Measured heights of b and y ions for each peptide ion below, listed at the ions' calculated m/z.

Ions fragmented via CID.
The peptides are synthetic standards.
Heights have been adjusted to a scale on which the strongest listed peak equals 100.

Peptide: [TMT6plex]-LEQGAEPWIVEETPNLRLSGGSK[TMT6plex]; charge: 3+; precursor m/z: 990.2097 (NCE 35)
1056.586/100.0 [y17++]
857.457/75.0 [b6+]
679.901/66.7 [y11++]
954.509/54.2 [b7+]
933.568/45.8 [y7+]
1313.687/41.7 [y22++]
858.478/37.5 [y14++]
915.020/29.2 [y15++]
1140.589/29.2 [b8+]
744.423/25.0 [y12++]
1610.826/25.0 [b12+]
657.377/20.8 [b4+]
728.414/20.8 [b5+]
1185.137/20.8 [y20++]
600.355/16.7 [b3+]
629.377/16.7 [y10++]
777.467/16.7 [y6+]
1096.581/16.7 [b17++]
1253.673/16.7 [b9+]
376.276/12.5 [y1+]
472.297/12.5 [b2+]
808.944/12.5 [y13++]
1121.107/12.5 [y18++]
1156.626/12.5 [y19++]
1249.166/12.5 [y21++]
1257.748/12.5 [y10+]
1297.177/12.5 [b22++]
1358.795/12.5 [y11+]
1481.784/12.5 [b11+]
343.254/8.3 [b1+]
577.351/8.3 [y4+]
664.383/8.3 [y5+]
1153.123/8.3 [b18++]
1352.741/8.3 [b10+]
1487.838/8.3 [y12+]
1616.880/8.3 [y13+]
1715.949/8.3 [y14+]
1046.652/4.2 [y8+]
1160.695/4.2 [y9+]
1711.874/4.2 [b13+]

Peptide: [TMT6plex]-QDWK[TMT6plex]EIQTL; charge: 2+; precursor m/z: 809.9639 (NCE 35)
693.893/100.0 [b7++]
744.417/44.0 [b8++]
473.256/42.0 [b2+]
1146.672/41.0 [y7+]
573.321/37.0 [b5++]
629.863/30.0 [b6++]
573.840/13.0 [y7++]
1261.699/8.0 [y8+]
358.229/7.0 [b1+]
508.800/7.0 [b4++]
1145.635/7.0 [b5+]
1258.720/7.0 [b6+]
474.292/6.0 [y4+]
960.593/5.0 [y6+]
659.335/4.0 [b3+]
1016.593/4.0 [b4+]
631.353/1.0 [y8++]

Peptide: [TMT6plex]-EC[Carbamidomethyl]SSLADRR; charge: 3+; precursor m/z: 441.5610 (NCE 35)
166.114/100.0 [y2++]
992.456/52.0 [b7+]
574.782/45.0 [b8++]
175.119/40.0 [y1+]
693.307/21.0 [b4+]
359.213/15.0 [b1+]
331.220/13.0 [y2+]
517.284/11.0 [y4+]
519.243/10.0 [b2+]
606.275/10.0 [b3+]
482.735/9.0 [y8++]
315.688/7.0 [y5++]
402.720/6.0 [y7++]
806.392/6.0 [b5+]
259.146/4.0 [y4++]
446.247/3.0 [y3+]
223.627/2.0 [y3++]
630.368/2.0 [y5+]
877.429/1.0 [b6+]

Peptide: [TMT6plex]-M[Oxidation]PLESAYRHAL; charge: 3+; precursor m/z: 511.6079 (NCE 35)
474.258/100.0 [b2+]
665.842/63.1 [b9++]
496.299/39.5 [y4+]
409.219/34.2 [y7++]
377.206/31.6 [b1+]
659.362/23.7 [y5+]
817.432/21.0 [y7+]
701.361/18.4 [b10++]
597.313/15.8 [b8++]
716.385/15.8 [b4+]
587.342/13.2 [b3+]
730.399/10.5 [y6+]
946.474/10.5 [y8+]
330.185/7.9 [y5++]
203.139/5.3 [y2+]
340.198/5.3 [y3+]
365.703/5.3 [y6++]
530.283/2.6 [y9++]
803.417/2.6 [b5+]

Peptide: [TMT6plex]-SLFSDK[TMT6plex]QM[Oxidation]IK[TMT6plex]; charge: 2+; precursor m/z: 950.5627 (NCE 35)
779.414/100.0 [b5+]
1121.712/57.0 [y5+]
561.359/49.0 [y5++]
376.276/34.0 [y1+]
1524.850/18.0 [b9+]
577.355/17.0 [b3+]
489.360/13.0 [y2+]
1323.771/13.0 [y7+]
762.928/12.0 [b9++]
1264.730/11.0 [b7+]
706.386/10.0 [b8++]
430.286/9.0 [b2+]
1236.739/8.0 [y6+]
792.465/7.0 [y9++]
1136.672/7.0 [b6+]
664.387/6.0 [b4+]
735.923/6.0 [y8++]
764.454/6.0 [y4+]
1470.839/6.0 [y8+]
317.202/5.0 [b1+]
636.395/5.0 [y3+]
1411.766/5.0 [b8+]
632.869/4.0 [b7++]
662.389/4.0 [y7++]
1583.923/3.0 [y9+]
618.873/2.0 [y6++]

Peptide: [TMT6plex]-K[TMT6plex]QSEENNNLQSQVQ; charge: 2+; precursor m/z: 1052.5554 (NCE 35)
979.521/100.0 [b13++]
930.464/82.0 [y8+]
822.441/50.0 [b10++]
865.957/22.0 [b11++]
758.412/19.0 [b9++]
702.378/12.0 [y6+]
931.561/10.0 [b4+]
701.870/9.0 [b8++]
1515.817/9.0 [b9+]
1643.875/7.0 [b10+]
587.428/5.0 [b1+]
1060.604/5.0 [b5+]
1174.647/5.0 [b6+]
1288.690/5.0 [b7+]
1402.733/5.0 [b8+]
644.849/4.0 [b7++]
715.487/3.0 [b2+]
1517.683/3.0 [y13+]
589.294/2.0 [y5+]
802.519/2.0 [b3+]
1730.907/2.0 [b11+]
461.235/1.0 [y4+]

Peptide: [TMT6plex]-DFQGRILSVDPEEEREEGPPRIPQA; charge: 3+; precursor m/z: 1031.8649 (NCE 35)
867.426/100.0 [y15++]
1360.742/83.0 [b10+]
835.478/19.5 [y8+]
1001.016/17.1 [b15++]
681.404/12.2 [y6+]
754.379/12.2 [y13++]
680.875/9.8 [b10++]
858.444/9.8 [b13++]
1130.058/9.8 [b17++]
689.857/7.3 [y12++]
1131.074/7.3 [y20++]
625.336/4.9 [y11++]
778.457/4.9 [y7+]
833.447/4.9 [b5+]
964.521/4.9 [y9+]
1017.990/4.9 [y18++]
1093.564/2.4 [y10+]

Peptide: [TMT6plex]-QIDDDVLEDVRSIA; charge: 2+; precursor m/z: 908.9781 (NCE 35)
545.341/100.0 [y5+]
1272.616/94.0 [b9+]
864.454/80.0 [b13++]
807.912/71.0 [b12++]
816.394/49.0 [b5+]
701.367/31.0 [b4+]
586.340/30.0 [b3+]
1001.563/29.0 [y9+]
1116.589/22.0 [y10+]
764.396/20.0 [b11++]
1231.616/20.0 [y11+]
660.367/12.0 [y6+]
1028.546/12.0 [b7+]
1157.589/12.0 [b8+]
915.462/9.0 [b6+]
471.313/5.0 [b2+]
1346.643/4.0 [y12+]
1371.684/4.0 [b10+]
446.272/3.0 [y4+]
789.410/3.0 [y7+]
358.229/2.0 [b1+]
673.825/1.0 [y12++]
730.367/1.0 [y13++]

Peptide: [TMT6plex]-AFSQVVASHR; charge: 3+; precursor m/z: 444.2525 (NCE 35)
470.247/100.0 [y4+]
569.315/81.0 [y5+]
663.366/73.0 [b4+]
762.435/46.0 [b5+]
399.210/37.0 [y3+]
285.161/26.0 [y5++]
175.119/18.0 [y1+]
578.819/16.0 [b9++]
668.384/15.0 [y6+]
334.696/12.0 [y6++]
535.308/11.0 [b3+]
235.627/8.0 [y4++]
301.207/8.0 [b1+]
312.178/8.0 [y2+]
448.276/7.0 [b2+]
515.775/6.0 [y9++]
861.503/4.0 [b6+]
156.593/2.0 [y2++]
200.109/2.0 [y3++]

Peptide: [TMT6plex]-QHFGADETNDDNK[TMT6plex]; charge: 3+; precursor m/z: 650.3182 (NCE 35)
443.224/100.0 [b6++]
615.291/89.3 [b9++]
507.746/86.0 [b7++]
605.346/68.8 [y3+]
558.270/67.7 [b8++]
730.318/63.4 [b11++]
672.805/55.9 [b10++]
642.356/49.5 [b3+]
787.339/49.5 [b12++]
490.319/44.1 [y2+]
720.373/44.1 [y4+]
495.288/41.9 [b2+]
834.415/40.9 [y5+]
376.276/37.6 [y1+]
625.789/20.4 [y9++]
385.711/19.4 [b5++]
350.192/18.3 [b4++]
699.378/18.3 [b4+]
727.833/18.3 [y11++]
885.442/18.3 [b6+]
935.463/18.3 [y6+]
468.235/12.9 [y6++]
590.270/12.9 [y8++]
770.415/12.9 [b5+]
248.147/11.8 [b2++]
1014.484/10.8 [b7+]
1064.506/9.7 [y7+]
532.757/8.6 [y7++]
321.682/6.5 [b3++]
358.229/6.5 [b1+]
417.711/6.5 [y5++]
796.363/4.3 [y12++]
1115.532/4.3 [b8+]
303.176/2.1 [y3++]
360.690/2.1 [y4++]
1179.533/2.1 [y8+]

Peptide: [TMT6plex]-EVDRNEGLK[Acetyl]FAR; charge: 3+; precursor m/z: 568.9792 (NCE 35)
563.330/100.0 [y4+]
733.436/87.0 [y6+]
656.857/81.0 [b9++]
765.909/79.0 [b11++]
730.391/73.0 [b10++]
486.751/63.0 [b6++]
673.862/38.0 [y11++]
393.224/31.0 [y3+]
365.208/27.0 [b4++]
359.213/26.0 [b1+]
573.308/24.0 [b3+]
976.521/23.0 [y8+]
458.281/18.0 [b2+]
422.230/16.0 [b5++]
862.478/16.0 [y7+]
175.119/12.0 [y1+]
515.262/10.0 [b7++]
676.414/10.0 [y5+]
729.409/8.0 [b4+]
246.156/5.0 [y2+]
431.743/4.0 [y7++]
1142.600/4.0 [b8+]
367.221/3.0 [y6++]
282.169/2.0 [y4++]
338.711/2.0 [y5++]
488.764/2.0 [y8++]
571.804/2.0 [b8++]
624.328/2.0 [y10++]
972.495/2.0 [b6+]
1312.706/1.0 [b9+]

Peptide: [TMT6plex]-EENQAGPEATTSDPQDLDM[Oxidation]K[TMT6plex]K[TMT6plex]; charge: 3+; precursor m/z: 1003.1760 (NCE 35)
724.913/100.0 [y8++]
1559.702/71.4 [b13+]
801.394/16.3 [b5+]
440.788/14.3 [y3++]
554.844/14.3 [y5++]
858.415/12.2 [b6+]
730.357/10.2 [b4+]
1104.067/10.2 [y16++]
1084.511/8.2 [b8+]
962.509/6.1 [y13++]
1155.548/6.1 [b9+]
1448.818/6.1 [y8+]
1899.841/6.1 [b16+]
376.276/4.1 [y1+]
488.255/4.1 [b2+]
602.298/4.1 [b3+]
880.569/4.1 [y3+]
926.990/4.1 [y12++]
1075.556/4.1 [y15++]
1139.585/4.1 [y17++]
1260.636/4.1 [y19++]
1316.626/4.1 [b20++]
1357.643/4.1 [b11+]
612.357/2.0 [y6++]
733.534/2.0 [y2+]
782.426/2.0 [y9++]
876.466/2.0 [y11++]
1108.680/2.0 [y5+]
1256.596/2.0 [b10+]
1325.158/2.0 [y20++]

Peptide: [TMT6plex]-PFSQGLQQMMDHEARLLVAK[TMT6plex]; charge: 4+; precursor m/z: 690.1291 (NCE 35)
756.432/100.0 [y11++]
633.398/99.0 [y9++]
821.952/81.0 [y12++]
738.045/74.0 [b17+++]
746.403/69.0 [b5+]
662.656/68.0 [b15+++]
546.381/66.0 [y3+]
885.981/64.0 [y13++]
671.371/51.0 [y15+++]
859.488/43.0 [b6+]
376.276/42.0 [y1+]
447.313/39.0 [y2+]
879.911/37.0 [b13++]
950.011/37.0 [y14++]
659.465/32.0 [y4+]
771.068/30.0 [b18+++]
564.869/28.0 [y8++]
700.350/27.0 [b16+++]
772.549/26.0 [y5+]
500.347/25.0 [y7++]
548.304/21.0 [y12+++]
474.291/20.0 [b2+]
794.747/20.0 [b19+++]
987.546/19.0 [b7+]
590.990/18.0 [y13+++]
422.601/17.0 [y9+++]
561.323/17.0 [b3+]
815.389/17.0 [b12++]
504.624/12.0 [y11+++]
762.075/11.0 [y18+++]
733.064/10.0 [y17+++]
376.915/9.0 [y8+++]
460.944/8.0 [y10+++]
993.480/7.0 [b15++]
1115.605/7.0 [b8+]
915.429/6.0 [b14++]
1006.553/5.0 [y15++]
1035.063/5.0 [y16++]
1050.022/5.0 [b16++]
811.098/4.0 [y19+++]
999.688/3.0 [y7+]
1106.564/3.0 [b17++]
1246.645/3.0 [b9+]
1492.713/3.0 [b11+]
330.236/2.0 [y4++]
464.829/2.0 [y6++]
928.651/2.0 [y6+]
1156.098/2.0 [b18++]
327.223/1.0 [b1+]
333.901/1.0 [y7+++]
1142.609/1.0 [y18++]
1216.143/1.0 [y19++]
1265.789/1.0 [y9+]